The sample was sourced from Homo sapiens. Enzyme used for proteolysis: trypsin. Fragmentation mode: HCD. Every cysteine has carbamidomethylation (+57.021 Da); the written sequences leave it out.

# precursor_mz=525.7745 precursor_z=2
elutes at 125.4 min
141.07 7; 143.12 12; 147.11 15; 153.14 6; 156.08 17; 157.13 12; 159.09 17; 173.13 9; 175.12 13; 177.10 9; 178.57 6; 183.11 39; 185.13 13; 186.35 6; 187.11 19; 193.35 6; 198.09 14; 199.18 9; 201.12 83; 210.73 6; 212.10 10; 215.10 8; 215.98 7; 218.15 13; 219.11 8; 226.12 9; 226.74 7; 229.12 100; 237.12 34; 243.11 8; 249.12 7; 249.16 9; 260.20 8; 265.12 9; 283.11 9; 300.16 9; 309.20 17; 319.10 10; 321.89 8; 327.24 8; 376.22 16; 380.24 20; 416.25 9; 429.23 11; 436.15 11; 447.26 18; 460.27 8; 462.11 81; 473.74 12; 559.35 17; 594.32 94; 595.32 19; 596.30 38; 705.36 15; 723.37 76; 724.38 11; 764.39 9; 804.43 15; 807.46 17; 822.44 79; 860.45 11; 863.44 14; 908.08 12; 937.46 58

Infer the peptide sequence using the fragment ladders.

Converting the precursor at m/z 525.7745 (2+) to neutral mass gives 1049.534 Da.

y series, read from the C-terminus, starting from water plus a proton (19.018):
y1 147.11: +128.09 = K
y2 218.15: +71.04 = A
y4 376.22: +158.07 = a gap consistent with A + S, or G + T
y5 447.26: +71.04 = A
y6 594.32: +147.06 = F
y7 723.37: +129.05 = maybe E
y8 822.44: +99.07 = V
y9 937.46: +115.02 = D
Last y -> MH+ (whole peptide): 113.08 = L/I

These singly charged ions give only part of the sequence: LDV{129.05}FA{158.07}AK. Read L as L or I.

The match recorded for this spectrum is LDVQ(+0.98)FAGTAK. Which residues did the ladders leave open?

Gap 129.05 -> Q(+0.98) (129.043)
Gap 158.07 -> GT (158.069)
The whole peptide comes to 1049.539 Da, against 1049.534 measured.

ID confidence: 99%
Peak labels: [(147.11, "y1"), (187.11, "internal DV-28"), (201.12, "a2"), (215.10, "internal DV"), (218.15, "y2"), (219.11, "internal FA"), (229.12, "b2"), (376.22, "y4"), (447.26, "y5"), (594.32, "y6"), (705.36, "y7-18"), (723.37, "y7"), (804.43, "y8-18"), (822.44, "y8"), (937.46, "y9")]